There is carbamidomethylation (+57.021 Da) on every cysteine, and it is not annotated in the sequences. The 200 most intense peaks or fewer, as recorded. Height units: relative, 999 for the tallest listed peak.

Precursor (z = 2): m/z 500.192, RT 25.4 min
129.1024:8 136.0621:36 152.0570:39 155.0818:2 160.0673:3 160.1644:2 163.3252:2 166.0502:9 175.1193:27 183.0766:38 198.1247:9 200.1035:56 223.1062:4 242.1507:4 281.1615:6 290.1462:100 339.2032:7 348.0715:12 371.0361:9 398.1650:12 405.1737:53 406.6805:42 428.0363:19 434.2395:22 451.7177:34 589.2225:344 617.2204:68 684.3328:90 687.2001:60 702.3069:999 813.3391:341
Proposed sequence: AQIS[+79.9663]DDDR, 99%
Calculated monoisotopic mass: 998.3706 Da
Cleavages seen: 5 of 7
Species: Mus musculus
Observed mass: 998.369 Da
Residues the ladder does not order: A1-Q2, S4-D5
Assigned peaks:
- 702.3069: y6-H3PO4
- 589.2225: y5-H3PO4
- 290.1462: y2
- 687.2001: y5
- 200.1035: b2
- 405.1737: y3
- 183.0766: b2-NH3
- 175.1193: y1
- 242.1507: QI internal

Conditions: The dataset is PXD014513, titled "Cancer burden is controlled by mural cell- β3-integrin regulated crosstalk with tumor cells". The sample analysed here came from Mus musculus. Sample conditions: extract: TiO2 phosphopeptide enrichment. The proteins were cleaved with trypsin. The instrument used was Q Exactive Plus.